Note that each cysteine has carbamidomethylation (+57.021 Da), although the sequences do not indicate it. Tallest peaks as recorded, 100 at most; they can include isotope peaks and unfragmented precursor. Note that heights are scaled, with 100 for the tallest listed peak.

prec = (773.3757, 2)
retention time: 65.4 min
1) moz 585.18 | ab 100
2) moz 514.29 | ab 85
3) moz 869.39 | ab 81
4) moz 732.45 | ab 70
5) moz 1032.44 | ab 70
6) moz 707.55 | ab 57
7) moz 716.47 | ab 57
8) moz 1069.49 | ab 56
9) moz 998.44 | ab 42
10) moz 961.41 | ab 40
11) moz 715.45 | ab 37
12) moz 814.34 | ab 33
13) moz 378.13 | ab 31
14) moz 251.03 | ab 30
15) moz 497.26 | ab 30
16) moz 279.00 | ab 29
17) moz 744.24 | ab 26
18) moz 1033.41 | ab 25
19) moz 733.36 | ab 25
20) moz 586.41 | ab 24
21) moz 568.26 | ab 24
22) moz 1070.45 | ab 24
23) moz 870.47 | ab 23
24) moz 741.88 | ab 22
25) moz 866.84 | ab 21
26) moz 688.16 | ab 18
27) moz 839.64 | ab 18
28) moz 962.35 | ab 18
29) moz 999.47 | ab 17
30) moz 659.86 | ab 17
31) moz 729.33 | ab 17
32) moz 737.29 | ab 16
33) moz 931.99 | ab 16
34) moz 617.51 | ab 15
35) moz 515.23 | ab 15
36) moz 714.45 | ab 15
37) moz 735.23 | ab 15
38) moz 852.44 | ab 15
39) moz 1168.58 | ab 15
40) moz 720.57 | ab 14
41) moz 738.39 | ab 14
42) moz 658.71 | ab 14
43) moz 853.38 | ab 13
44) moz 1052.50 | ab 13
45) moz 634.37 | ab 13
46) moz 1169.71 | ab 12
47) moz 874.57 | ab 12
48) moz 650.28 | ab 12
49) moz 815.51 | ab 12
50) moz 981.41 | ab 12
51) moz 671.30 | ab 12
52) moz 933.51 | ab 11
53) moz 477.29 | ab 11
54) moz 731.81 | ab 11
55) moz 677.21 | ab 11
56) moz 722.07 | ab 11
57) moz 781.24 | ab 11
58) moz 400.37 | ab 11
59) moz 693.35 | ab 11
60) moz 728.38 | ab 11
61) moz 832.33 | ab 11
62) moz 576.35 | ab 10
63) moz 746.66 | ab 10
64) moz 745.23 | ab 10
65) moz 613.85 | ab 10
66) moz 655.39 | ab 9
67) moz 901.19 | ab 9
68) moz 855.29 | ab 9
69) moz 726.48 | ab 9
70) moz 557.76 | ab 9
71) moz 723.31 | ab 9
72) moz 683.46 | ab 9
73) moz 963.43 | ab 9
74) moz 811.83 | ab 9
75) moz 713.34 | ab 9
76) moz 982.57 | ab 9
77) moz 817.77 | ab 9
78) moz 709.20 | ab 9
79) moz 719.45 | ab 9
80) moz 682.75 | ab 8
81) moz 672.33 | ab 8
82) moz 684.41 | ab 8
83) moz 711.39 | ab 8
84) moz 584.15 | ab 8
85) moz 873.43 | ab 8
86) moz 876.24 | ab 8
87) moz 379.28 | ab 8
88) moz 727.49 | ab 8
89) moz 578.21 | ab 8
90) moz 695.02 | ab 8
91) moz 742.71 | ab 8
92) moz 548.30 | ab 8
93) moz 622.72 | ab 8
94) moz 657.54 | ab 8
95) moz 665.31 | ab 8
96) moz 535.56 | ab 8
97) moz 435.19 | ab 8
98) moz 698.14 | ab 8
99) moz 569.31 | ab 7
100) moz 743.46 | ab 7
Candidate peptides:
1) DYVVAEHFAPQRN, 0.99
PTMs: none
Monoisotopic mass: 1544.7372 Da
Bond coverage: 9 of 12
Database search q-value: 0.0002
Fragment annotation: y5+ at 585.18, y4+ at 514.29, y7+ at 869.39, y6+ at 732.45, b9+ at 1032.44, b12++ at 707.55, y9+ at 1069.49, y8+ at 998.44, b8+ at 961.41, b7+ at 814.34, b3+ at 378.13, a2+ at 251.03, y4-NH3+ at 497.26, b2+ at 279.00, b9+ isotope at 1033.41, y6+ isotope at 733.36, y5-NH3+ at 568.26, y9+ isotope at 1070.45, y7+ isotope at 870.47, b8+ isotope at 962.35, y8+ isotope at 999.47, y4+ isotope at 515.23, y10+ at 1168.58, y9-NH3+ at 1052.50, y11++ at 634.37, y10+ isotope at 1169.71, b7+ isotope at 815.51, y8-NH3+ at 981.41, b4+ at 477.29, b6+ at 677.21, y8-NH3+ isotope at 982.57, b3+ isotope at 379.28, b5+ at 548.30, y7++ at 435.19, y5-NH3+ isotope at 569.31

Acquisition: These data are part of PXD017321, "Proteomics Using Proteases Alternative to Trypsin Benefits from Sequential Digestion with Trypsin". This sample is of Schizosaccharomyces pombe OY26 origin. Experimental condition: strain: oy26; material: whole cell lysate; extract: in-gel digest with AspN. Protease: Asp-N. MS/MS on LTQ Orbitrap Elite, fragmentation by CID. Expect fragment mass errors of up to 0.5 m/z.